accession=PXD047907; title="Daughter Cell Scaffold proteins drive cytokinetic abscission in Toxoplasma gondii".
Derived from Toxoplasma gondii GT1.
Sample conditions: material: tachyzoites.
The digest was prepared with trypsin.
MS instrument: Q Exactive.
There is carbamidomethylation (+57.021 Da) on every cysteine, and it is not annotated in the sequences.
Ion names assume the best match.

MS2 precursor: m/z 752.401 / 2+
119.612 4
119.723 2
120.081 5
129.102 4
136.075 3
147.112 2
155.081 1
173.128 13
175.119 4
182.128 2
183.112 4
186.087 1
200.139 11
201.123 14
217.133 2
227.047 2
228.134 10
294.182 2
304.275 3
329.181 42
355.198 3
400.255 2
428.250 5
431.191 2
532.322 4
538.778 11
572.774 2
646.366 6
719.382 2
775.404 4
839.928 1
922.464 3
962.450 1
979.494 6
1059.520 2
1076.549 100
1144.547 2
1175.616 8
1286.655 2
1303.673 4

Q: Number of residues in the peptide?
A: 13 residues.

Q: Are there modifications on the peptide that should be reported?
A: None.

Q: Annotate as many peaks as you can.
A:
m/z 175.119: y1
m/z 532.322: y4
m/z 646.366: y5
m/z 775.404: y6
m/z 979.494: y8
m/z 1076.549: y9
m/z 538.778: y9^2
m/z 1175.616: y10
m/z 1303.673: y11
m/z 201.123: b2
m/z 329.181: b3
m/z 428.250: b4
m/z 1059.520: y9-NH3
m/z 1286.655: y11-NH3
m/z 183.112: b2-H2O
m/z 173.128: a2
m/z 400.255: a4
m/z 155.081: internal PG
m/z 200.139: internal VQ-CO
m/z 228.134: internal VQ
m/z 431.191: internal PGFE
m/z 120.081: imm. F

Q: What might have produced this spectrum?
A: TVQVPGFENPFLR - 0.99

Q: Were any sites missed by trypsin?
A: It has none.

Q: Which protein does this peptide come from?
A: Fumarate hydratase (TGGT1_267330, S7VVH4), residues 258 to 270.

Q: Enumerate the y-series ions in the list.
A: y1, y4, y5, y6, y8, y9, y10 and y11.